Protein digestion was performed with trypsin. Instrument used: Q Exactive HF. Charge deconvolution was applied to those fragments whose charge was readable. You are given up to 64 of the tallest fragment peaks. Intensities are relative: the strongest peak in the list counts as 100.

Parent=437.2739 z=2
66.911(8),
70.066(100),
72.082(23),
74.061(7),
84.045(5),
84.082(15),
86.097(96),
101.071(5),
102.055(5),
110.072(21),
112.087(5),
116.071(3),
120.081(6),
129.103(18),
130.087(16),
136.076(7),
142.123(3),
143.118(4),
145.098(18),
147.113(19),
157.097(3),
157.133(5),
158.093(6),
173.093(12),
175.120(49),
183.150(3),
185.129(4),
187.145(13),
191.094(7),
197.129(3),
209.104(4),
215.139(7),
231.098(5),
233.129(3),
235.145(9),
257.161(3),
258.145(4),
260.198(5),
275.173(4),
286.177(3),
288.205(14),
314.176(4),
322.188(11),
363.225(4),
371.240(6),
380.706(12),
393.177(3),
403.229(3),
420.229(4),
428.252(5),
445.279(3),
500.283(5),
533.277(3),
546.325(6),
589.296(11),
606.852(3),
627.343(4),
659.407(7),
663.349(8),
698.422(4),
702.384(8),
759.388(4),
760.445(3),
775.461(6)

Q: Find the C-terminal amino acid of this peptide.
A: Lysine, i.e. K.

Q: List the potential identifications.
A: LTLTAVQK
Confidence in the match: 0.99

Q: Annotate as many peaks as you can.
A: {"147.113": "y1+", "275.173": "y2+", "445.279": "y4+", "546.325": "y5+", "659.407": "y6+", "215.139": "b2+", "129.103": "y1-H2O+", "130.087": "y1-NH3+", "257.161": "y2-H2O+", "258.145": "y2-NH3+", "428.252": "y4-NH3+", "197.129": "b2-H2O+", "187.145": "a2+", "286.177": "int(LTA)", "72.082": "Imm-V", "74.061": "Imm-T", "84.045": "Imm-Q-NH3", "84.082": "Imm-K-NH3", "86.097": "Imm-L/I", "101.071": "Imm-Q"}

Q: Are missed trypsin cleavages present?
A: None.